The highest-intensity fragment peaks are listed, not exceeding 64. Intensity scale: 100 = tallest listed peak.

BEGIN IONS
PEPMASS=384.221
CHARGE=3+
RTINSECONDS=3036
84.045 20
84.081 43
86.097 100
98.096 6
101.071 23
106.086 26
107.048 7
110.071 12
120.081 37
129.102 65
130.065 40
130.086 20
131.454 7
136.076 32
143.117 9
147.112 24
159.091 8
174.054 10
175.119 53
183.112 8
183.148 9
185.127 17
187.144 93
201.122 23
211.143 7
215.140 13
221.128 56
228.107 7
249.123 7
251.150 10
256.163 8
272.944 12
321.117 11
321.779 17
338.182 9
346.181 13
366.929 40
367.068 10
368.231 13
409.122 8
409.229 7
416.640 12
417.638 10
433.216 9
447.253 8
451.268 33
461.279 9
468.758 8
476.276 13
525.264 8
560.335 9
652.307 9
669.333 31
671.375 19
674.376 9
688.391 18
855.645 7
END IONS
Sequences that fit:
1. TITFQIKGDK (99%)
Modifications: none
Theoretical neutral mass: 1149.6394 Da
Protein match: RNA-binding protein KhpB (khpB, A0ABM5M374)
Observed mass: 1149.641 Da
Order not shown by the fragments: T1-I2, T3-F4, K7-D9
Matched peaks: 147.112 = y1, 447.253 = y4, 560.335 = y5, 688.391 = y6, 468.758 = y8(2+), 215.140 = b2, 129.102 = y1-H2O, 130.086 = y1-NH3, 671.375 = y6-NH3, 409.229 = y7-H2O(2+), 187.144 = a2, 84.045 = Imm-Q-NH3, 84.081 = Imm-K-NH3, 86.097 = Imm-L/I, 101.071 = Imm-Q, 120.081 = Imm-F

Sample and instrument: Sample source (organism): Bacillus atrophaeus ATCC 9372. Sample details: strain: ATCC 9372; material: spores; extract: SDS-PAGE single band, trypsin digest. Digested with trypsin. Acquisition was done on Q Exactive HF.